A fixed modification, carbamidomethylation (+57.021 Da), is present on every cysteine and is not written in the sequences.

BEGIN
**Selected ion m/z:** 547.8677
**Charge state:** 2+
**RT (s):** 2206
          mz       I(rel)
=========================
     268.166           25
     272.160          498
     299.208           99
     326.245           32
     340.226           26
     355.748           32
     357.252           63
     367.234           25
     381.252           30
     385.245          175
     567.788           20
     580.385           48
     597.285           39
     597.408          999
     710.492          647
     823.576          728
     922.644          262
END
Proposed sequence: TAVILPLLVR
Estimated confidence: probable, 90%
Modifications: none; Chemical formula: C52H95N13O12; Calculated monoisotopic mass: 1093.7223 Da; Precursor error: -1.3 ppm; Intensity explained: 96%; Cleavages seen: 4 of 9; Protein: General secretory system II protein E, N-terminal domain protein (MXAN_4436, Q1D416); Species: Myxococcus xanthus; Residues whose order the peaks leave open: T1-A2, P6-R10
Peak annotations: y5 = 597.408 | y5^2 = 299.208 | y6 = 710.492 | y6^2 = 355.748 | y7 = 823.576 | y8 = 922.644 | b3 = 272.160 | b4 = 385.245 | y5-17 = 580.385 | b4-18 = 367.234 | a4 = 357.252 | internal VIL = 326.245

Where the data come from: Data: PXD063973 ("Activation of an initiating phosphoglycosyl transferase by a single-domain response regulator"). The sample was sourced from Myxococcus xanthus DK 1622. Sample details: strain: DK1622 background; material: cells. Proteolysis: trypsin. Spectra were acquired by HCD fragmentation; the instrument was Orbitrap Exploris 480.